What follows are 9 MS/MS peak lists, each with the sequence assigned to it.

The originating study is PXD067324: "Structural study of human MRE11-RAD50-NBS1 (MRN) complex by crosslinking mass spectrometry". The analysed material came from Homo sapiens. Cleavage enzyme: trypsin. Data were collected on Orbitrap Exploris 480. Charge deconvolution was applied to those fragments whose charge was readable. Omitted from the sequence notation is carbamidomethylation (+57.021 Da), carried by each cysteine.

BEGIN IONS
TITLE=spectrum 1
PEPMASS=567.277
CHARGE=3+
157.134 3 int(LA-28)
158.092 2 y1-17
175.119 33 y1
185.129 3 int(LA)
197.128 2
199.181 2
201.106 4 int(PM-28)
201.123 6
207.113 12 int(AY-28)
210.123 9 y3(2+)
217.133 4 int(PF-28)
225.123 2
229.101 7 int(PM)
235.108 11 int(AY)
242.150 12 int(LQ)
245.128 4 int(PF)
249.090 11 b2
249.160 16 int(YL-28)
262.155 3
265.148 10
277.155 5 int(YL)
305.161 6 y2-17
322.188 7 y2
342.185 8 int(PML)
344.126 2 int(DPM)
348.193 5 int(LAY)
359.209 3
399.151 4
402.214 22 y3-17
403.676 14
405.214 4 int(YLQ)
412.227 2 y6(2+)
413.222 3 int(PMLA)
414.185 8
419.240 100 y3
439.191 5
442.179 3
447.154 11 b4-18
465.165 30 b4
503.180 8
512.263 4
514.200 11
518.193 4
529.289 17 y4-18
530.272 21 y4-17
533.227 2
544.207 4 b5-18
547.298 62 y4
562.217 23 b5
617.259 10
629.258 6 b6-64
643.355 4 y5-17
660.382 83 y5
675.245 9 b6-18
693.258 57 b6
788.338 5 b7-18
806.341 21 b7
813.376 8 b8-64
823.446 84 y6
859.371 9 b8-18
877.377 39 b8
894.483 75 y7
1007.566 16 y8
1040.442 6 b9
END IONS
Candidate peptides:
  M(ox)TTDPMLAYLQPFR 99%
Modified residues: oxidation on M1; Share of listed intensity explained: 90%; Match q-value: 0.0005; Precursor neutral mass: 1698.809 Da; Stretches of unproven order: M1-T2, T3-D4

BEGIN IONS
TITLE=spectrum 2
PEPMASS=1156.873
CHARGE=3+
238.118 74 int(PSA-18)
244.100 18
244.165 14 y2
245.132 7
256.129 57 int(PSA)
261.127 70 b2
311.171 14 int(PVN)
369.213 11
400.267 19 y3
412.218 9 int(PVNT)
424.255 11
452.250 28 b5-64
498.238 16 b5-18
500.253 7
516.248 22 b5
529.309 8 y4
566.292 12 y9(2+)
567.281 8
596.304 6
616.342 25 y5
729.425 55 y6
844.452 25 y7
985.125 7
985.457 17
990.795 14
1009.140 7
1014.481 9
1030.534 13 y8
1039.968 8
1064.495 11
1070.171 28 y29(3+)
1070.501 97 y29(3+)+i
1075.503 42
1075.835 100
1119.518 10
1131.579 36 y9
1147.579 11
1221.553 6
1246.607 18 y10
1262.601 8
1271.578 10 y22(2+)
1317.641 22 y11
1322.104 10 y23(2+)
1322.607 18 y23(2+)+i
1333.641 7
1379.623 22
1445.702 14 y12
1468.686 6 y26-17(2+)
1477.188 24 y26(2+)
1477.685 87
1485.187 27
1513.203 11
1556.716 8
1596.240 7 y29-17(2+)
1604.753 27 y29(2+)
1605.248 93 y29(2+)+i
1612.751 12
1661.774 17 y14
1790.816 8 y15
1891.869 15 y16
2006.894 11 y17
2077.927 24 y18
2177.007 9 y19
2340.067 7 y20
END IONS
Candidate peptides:
  LM(ox)PSAPVNTTTYVADTESEQADTWDLSERPK 99%
Modified residues: oxidation on M2; Share of listed intensity explained: 66%; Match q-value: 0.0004; Precursor neutral mass: 3467.597 Da; Stretches of unproven order: L1-M2, P3-A5, P6-N8, S18-E19, P30-K31

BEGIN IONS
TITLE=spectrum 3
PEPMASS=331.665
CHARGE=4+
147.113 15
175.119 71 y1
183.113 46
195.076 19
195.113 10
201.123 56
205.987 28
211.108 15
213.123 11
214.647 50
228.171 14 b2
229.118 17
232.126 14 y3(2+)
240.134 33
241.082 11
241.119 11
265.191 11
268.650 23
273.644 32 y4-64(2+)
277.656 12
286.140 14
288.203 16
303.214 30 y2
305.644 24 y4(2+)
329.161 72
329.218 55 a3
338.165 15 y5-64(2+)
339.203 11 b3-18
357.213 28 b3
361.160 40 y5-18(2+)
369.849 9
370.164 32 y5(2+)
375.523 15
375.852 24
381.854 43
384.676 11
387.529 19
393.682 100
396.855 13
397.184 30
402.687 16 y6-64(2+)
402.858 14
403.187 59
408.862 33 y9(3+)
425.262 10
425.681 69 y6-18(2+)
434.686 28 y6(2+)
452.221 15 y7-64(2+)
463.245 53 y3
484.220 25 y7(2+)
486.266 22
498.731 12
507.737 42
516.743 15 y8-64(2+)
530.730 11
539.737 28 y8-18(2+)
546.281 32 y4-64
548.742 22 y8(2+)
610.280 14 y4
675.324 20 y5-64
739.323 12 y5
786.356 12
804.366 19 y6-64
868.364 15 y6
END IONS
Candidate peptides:
  VKEVEEM(ox)CKR 99%
Modified residues: oxidation on M7; Share of listed intensity explained: 46%; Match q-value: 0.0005; Precursor neutral mass: 1322.631 Da; Stretches of unproven order: none

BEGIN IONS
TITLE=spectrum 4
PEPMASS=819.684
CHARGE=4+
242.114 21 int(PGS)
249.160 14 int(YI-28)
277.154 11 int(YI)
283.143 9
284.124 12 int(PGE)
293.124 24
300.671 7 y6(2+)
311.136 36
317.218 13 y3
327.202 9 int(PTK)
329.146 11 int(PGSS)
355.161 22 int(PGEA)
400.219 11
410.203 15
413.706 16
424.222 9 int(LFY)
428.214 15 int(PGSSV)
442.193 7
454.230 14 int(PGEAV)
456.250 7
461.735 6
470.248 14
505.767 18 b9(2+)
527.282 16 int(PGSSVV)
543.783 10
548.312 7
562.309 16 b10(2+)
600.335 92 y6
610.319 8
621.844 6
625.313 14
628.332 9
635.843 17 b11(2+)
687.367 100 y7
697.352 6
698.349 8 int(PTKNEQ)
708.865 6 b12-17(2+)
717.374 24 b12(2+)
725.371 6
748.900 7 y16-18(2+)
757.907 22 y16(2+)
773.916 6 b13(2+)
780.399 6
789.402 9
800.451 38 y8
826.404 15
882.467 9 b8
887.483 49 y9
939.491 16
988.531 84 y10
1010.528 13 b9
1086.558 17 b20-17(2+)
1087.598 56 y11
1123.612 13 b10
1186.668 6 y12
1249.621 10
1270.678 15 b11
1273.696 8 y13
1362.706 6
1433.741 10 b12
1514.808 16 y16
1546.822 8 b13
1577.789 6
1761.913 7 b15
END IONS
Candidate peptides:
  IAPTKNEQQLFYISQPGSSVVTSLSPGEAVK 99%
Modified residues: none; Share of listed intensity explained: 75%; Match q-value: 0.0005; Precursor neutral mass: 3274.707 Da; Stretches of unproven order: I1-Q8, S14-Q15, P16-S18, P26-E28, A29-K31

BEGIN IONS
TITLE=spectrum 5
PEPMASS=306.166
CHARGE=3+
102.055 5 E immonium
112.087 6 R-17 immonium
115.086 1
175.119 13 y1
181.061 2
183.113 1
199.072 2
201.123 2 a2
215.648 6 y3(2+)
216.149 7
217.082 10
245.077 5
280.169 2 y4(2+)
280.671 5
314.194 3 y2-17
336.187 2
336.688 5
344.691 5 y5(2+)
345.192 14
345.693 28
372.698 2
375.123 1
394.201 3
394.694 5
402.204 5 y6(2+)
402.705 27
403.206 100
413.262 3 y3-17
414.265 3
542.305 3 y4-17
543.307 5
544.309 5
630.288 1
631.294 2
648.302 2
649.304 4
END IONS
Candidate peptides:
  IDEEVRR 90%
Modified residues: none; Share of listed intensity explained: 18%; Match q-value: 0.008; Precursor neutral mass: 915.476 Da; Stretches of unproven order: V5-R6

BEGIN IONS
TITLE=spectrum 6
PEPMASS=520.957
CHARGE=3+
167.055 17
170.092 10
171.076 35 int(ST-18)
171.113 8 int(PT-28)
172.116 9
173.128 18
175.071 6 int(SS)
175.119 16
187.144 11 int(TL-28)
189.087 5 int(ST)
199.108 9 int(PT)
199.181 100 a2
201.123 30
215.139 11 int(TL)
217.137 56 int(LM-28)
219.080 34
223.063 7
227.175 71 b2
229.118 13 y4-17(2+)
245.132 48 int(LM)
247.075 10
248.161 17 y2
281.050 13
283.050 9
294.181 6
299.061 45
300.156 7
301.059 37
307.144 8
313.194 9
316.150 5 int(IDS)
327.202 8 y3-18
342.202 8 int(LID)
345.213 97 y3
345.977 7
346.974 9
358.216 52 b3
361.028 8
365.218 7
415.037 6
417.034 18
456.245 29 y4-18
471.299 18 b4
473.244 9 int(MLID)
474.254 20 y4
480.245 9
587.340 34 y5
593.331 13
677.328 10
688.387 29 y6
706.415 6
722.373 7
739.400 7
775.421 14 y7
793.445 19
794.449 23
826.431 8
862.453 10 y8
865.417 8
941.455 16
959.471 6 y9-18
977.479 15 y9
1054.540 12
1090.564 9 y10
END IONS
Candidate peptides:
  LLMLIDSSTLEPTK 99%
Modified residues: none; Share of listed intensity explained: 61%; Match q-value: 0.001; Precursor neutral mass: 1559.849 Da; Stretches of unproven order: T13-K14

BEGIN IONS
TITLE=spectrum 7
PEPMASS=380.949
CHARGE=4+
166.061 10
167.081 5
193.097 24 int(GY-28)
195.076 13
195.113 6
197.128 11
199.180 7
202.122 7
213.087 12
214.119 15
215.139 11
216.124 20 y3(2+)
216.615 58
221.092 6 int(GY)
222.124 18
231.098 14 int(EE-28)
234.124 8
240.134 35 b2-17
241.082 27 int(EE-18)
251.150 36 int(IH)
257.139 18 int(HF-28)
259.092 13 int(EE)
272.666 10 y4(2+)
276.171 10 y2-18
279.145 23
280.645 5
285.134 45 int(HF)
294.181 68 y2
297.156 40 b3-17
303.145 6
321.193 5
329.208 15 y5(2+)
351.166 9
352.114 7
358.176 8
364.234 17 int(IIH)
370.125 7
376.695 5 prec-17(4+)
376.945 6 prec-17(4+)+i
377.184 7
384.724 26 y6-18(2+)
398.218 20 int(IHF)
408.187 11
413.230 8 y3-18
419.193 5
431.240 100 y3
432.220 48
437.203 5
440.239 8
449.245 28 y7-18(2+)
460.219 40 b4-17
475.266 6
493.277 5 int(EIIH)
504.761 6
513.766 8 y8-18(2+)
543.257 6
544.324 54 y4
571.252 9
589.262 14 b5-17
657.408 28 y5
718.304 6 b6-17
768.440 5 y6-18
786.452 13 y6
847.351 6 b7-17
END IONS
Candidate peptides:
  QKGYEEEIIHFK 90%
Modified residues: none; Share of listed intensity explained: 68%; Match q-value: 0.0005; Precursor neutral mass: 1519.767 Da; Stretches of unproven order: Q1-E6, F11-K12

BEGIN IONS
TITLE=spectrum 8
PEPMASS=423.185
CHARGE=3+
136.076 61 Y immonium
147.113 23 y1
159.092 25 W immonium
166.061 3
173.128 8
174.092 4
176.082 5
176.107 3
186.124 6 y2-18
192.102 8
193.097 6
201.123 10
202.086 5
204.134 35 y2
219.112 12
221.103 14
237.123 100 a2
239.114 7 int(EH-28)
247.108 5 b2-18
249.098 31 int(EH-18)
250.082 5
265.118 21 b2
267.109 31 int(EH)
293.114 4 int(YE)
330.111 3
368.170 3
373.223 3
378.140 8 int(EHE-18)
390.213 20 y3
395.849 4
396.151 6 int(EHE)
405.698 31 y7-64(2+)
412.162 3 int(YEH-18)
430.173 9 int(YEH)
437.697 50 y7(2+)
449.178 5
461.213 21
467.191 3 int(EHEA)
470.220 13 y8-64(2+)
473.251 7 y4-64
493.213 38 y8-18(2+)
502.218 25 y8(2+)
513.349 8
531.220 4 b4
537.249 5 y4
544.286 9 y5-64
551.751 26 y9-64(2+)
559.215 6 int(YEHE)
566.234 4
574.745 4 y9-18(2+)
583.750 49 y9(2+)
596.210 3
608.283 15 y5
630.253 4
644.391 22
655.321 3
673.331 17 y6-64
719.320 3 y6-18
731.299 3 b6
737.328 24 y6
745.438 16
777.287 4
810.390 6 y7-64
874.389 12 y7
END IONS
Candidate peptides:
  TYEHEAM(ox)WGK 99%
Modified residues: oxidation on M7; Share of listed intensity explained: 80%; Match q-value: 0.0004; Precursor neutral mass: 1266.533 Da; Stretches of unproven order: none

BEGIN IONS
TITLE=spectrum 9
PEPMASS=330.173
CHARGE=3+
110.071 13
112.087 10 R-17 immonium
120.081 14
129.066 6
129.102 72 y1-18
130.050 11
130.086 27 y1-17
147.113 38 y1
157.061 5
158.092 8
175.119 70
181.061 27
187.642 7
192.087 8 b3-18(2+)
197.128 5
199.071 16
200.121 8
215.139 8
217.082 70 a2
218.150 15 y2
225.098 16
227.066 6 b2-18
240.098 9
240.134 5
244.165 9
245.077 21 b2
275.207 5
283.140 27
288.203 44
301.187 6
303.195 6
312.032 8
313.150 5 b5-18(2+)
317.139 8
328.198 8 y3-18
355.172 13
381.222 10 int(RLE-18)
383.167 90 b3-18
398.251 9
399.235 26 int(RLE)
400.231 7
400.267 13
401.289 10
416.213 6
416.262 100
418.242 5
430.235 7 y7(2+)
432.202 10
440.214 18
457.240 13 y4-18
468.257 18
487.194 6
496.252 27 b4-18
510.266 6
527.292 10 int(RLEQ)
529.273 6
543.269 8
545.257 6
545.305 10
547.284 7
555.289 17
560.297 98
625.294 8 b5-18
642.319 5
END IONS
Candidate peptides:
  EDRLEQAK 98%
Modified residues: none; Share of listed intensity explained: 39%; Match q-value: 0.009; Precursor neutral mass: 987.497 Da; Stretches of unproven order: R3-Q6